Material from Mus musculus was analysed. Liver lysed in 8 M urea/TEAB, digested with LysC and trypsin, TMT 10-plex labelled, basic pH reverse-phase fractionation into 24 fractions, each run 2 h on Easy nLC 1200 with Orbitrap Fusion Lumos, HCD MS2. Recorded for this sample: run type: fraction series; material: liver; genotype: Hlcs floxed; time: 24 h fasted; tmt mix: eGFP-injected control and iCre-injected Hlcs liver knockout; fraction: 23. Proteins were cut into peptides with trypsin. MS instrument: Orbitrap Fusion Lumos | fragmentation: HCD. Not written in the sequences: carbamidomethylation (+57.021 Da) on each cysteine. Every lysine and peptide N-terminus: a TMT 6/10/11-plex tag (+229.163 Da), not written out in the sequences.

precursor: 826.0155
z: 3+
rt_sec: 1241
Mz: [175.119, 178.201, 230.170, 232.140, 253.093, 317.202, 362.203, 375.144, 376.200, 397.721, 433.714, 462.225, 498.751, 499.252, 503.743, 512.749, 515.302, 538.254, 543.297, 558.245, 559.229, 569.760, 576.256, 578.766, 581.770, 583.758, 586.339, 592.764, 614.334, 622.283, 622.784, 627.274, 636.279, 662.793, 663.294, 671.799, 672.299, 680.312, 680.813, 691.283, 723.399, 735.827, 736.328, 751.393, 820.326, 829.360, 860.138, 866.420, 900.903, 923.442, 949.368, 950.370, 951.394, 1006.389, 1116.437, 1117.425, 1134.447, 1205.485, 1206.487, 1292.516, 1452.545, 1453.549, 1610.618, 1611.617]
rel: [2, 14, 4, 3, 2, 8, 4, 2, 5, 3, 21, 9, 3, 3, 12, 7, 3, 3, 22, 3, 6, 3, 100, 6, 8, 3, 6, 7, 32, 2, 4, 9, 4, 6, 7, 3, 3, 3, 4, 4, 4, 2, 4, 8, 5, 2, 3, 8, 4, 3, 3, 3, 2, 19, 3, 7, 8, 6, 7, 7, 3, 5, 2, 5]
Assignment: SPEAHDGTCSAQGEEDPSCGR
Confidence: secure
Other contenders: none found
PTMs: only the fixed ones
Calculated monoisotopic mass: 2475.0230 Da
Matched intensity: 83%
Backbone bonds with an ion: 17 of 20
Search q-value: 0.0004
Protein: Thioredoxin domain-containing protein 15 (Txndc15, Q6P6J9)
Location: 92-112
Observed mass: 2475.025 Da
Stretches of unproven order: P2-E3, P17-C19
Assignments:
y1	175.119
intact tag	230.170
y2	232.140
internal HD	253.093
b1	317.202
y3-NH3	375.144
b5++	376.200
b6++	433.714
b7++	462.225
b8-H2O++	503.743
b8++	512.749
a3	515.302
b3	543.297
y5-H2O	558.245
y5-NH3	559.229
y5	576.256
b9-H2O++	583.758
a4	586.339
b9++	592.764
b4	614.334
b10-H2O++	627.274
b10++	636.279
b11-H2O++	662.793
b11-H2O++ M+1	663.294
b11++	671.799
b11++ M+1	672.299
y6	691.283
a5	723.399
b12++	735.827
b5	751.393
y7	820.326
b6	866.420
b7	923.442
y8	949.368
y8 M+1	950.370
y9	1006.389
y10-H2O	1116.437
y10-NH3	1117.425
y10	1134.447
y11	1205.485
y11 M+1	1206.487
y12	1292.516
y13	1452.545
y13 M+1	1453.549
y15	1610.618